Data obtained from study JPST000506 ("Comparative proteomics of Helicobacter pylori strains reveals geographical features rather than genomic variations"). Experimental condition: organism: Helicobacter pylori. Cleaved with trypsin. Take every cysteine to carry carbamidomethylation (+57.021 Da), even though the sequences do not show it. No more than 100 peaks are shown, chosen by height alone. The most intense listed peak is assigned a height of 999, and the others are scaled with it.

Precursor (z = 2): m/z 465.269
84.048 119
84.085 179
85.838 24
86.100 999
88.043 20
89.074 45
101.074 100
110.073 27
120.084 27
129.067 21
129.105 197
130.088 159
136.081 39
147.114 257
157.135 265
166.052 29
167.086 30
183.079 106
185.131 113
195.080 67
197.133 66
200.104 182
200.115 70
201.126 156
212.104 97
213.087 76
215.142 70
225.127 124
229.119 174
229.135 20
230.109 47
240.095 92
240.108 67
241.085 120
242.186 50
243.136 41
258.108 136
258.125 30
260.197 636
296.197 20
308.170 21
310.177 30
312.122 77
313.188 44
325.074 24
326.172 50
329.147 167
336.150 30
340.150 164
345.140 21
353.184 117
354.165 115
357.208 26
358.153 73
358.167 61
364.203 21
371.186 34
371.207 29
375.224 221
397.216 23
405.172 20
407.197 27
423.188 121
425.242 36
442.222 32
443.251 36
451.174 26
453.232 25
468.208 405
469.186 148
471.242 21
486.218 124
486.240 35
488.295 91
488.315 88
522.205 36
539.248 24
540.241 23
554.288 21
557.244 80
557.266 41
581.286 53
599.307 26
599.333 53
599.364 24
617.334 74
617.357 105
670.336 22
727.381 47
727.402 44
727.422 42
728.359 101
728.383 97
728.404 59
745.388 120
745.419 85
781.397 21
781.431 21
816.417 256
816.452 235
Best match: LAQELDIK
How sure: 0.75
Other candidates: LAQELDLK - 0.20
I/L variants: identical fragment masses.
Neutral mass: 928.523 Da
Annotation for the leading candidate: L/I immonium at 86.100, y1-NH3 at 130.088, y1 at 147.114, a2 at 157.135, b2 at 185.131, y2-H2O at 242.186, y2 at 260.197, b3 at 313.188, int AQE at 329.147, y3-H2O at 357.208, y6-H2O(2+) at 364.203, y3 at 375.224, b4 at 442.222, y4 at 488.315, y5-H2O at 599.333, y5 at 617.357, b6 at 670.336, y6-H2O at 727.402, y6-NH3 at 728.383, y6 at 745.419, y7 at 816.452